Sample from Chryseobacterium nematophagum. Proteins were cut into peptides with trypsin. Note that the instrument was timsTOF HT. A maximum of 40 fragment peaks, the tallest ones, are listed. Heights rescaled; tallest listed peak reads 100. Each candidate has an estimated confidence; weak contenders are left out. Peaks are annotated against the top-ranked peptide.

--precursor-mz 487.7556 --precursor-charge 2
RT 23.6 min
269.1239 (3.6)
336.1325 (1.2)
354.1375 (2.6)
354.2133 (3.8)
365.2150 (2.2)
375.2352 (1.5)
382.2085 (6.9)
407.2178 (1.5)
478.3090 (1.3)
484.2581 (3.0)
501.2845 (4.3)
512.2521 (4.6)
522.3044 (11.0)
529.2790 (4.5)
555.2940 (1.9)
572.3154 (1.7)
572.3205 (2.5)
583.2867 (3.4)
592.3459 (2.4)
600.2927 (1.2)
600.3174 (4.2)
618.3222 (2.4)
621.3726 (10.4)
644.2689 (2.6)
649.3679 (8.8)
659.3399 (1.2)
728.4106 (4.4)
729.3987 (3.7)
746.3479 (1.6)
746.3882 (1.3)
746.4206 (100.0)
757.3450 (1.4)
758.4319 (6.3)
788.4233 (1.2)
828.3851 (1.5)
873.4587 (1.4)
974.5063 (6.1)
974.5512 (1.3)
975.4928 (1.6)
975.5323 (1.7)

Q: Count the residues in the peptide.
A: Number of residues: 8.

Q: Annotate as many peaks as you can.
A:
375.24 → y3
522.30 → y4
621.37 → y5
758.43 → y6
873.46 → y7
354.14 → b3
336.13 → b3-H2O
974.51 → precursor

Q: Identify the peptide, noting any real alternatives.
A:
1. TDHVFISR (99%)